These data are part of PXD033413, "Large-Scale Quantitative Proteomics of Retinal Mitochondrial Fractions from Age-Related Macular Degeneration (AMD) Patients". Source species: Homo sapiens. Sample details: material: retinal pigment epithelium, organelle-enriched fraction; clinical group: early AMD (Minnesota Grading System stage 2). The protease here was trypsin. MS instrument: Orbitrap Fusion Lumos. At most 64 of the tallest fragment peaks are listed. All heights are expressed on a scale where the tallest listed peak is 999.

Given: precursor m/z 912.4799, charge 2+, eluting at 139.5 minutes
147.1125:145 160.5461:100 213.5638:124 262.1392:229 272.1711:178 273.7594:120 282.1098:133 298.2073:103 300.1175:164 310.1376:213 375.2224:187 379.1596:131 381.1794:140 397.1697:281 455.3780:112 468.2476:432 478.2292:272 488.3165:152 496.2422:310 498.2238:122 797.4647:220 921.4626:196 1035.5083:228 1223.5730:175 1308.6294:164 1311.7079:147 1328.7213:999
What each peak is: 147.1125 (y1), 262.1392 (y2), 375.2224 (y3), 1328.7213 (y12), 310.1376 (b3), 397.1697 (b4), 496.2422 (b5), 921.4626 (b9), 1035.5083 (b10), 1223.5730 (b12), 1311.7079 (y12-NH3), 379.1596 (b4-H2O), 478.2292 (b5-H2O), 468.2476 (a5), 282.1098 (int(PDS-H2O)), 300.1175 (int(PDS))
Hits: {"PPDSVPSLQNMGLLLDK": "99%"}
Modifications: none
Theoretical neutral mass: 1822.9499 Da
Share of listed intensity explained: 73%
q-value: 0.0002
Protein's organism: Homo sapiens
Observed mass: 1822.945 Da